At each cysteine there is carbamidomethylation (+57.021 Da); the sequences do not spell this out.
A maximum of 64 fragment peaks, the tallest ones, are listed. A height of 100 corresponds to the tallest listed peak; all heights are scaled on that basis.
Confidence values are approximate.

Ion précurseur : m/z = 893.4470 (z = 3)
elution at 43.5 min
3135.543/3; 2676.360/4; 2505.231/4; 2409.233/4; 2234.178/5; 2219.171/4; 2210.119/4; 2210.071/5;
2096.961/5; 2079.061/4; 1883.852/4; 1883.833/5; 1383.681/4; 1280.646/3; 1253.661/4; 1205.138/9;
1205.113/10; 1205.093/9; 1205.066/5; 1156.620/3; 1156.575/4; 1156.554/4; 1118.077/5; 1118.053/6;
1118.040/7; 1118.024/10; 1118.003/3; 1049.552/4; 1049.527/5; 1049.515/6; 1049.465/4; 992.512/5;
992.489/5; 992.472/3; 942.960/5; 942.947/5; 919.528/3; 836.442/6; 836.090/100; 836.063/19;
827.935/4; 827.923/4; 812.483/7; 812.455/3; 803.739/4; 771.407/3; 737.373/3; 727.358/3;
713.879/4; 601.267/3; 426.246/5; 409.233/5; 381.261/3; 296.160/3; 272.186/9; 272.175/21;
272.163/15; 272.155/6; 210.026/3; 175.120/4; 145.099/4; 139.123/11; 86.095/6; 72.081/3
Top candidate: TAPPTINVDDLDEAVEADVVRGEPR
Reliability: 0.90
Chemical formula: C113H184N32O43
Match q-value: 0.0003
Protein match: 3-oxoacyl-[acyl-carrier-protein] synthase 2 (SGL43_01884, A0ABM9GUA9)
Residues: 368-392
Protein's organism: Streptomyces globisporus
Neutral mass: 2677.319 Da
Order not fixed by the main ion series: T1-A2, T5-I6, L11-D12, E13-D18, V19-E23
Peak labels:
  175.120 y1
  272.175 y2
  812.483 y7
  713.879 y13^2+
  827.923 y15^2+
  942.947 y17^2+
  992.489 y18^2+
  1049.515 y19^2+
  1156.575 y21^2+
  2409.233 y22
  1205.093 y22^2+
  803.739 y22^3+
  836.090 y23^3+
  1280.646 y12-17
  145.099 a2
  72.081 imm. V
  86.095 imm. L/I

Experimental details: Sample origin: Streptomyces globisporus. Conditions of this sample: strain: M1 (rhizosphere isolate); material: mycelium (intracellular proteins); time: 3 days; extract: tryptic/Lys-C peptides of TCA-precipitated protein. Enzyme used for proteolysis: trypsin. Instrument of acquisition: TripleTOF 5600.